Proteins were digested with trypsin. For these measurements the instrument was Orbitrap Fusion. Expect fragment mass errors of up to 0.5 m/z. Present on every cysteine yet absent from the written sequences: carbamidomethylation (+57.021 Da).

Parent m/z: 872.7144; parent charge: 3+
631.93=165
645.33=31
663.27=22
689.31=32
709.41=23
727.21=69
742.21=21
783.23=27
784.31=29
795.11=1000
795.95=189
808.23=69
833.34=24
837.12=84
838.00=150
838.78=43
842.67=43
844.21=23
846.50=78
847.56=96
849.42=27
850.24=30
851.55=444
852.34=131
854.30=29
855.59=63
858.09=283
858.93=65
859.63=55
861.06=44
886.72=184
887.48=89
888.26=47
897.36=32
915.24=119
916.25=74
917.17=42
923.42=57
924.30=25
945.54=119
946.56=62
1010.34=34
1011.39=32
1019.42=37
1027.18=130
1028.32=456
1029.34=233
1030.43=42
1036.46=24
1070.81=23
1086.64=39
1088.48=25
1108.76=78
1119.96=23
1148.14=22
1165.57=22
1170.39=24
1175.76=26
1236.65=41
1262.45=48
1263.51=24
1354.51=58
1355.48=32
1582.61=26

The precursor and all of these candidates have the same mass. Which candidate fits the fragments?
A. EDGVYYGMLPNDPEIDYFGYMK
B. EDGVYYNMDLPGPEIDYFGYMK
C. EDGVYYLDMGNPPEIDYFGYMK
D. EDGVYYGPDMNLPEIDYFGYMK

Answer: A

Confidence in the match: confident
Fragment ions: 631.93 y10++, 645.33 y5, 689.31 y11++, 727.21 b6, 784.31 b7, 795.11 y13++, 808.23 y6, 847.56 b15++, 851.55 y14++, 915.24 b8, 916.25 b8 isotope, 923.42 y7, 924.30 y7 isotope, 945.54 y16++, 1010.34 b9-H2O, 1027.18 y17++, 1028.32 b9, 1029.34 b9 isotope, 1036.46 y8, 1088.48 b19++, 1165.57 y9, 1262.45 y10, 1263.51 y10 isotope, 1354.51 b12, 1355.48 b12 isotope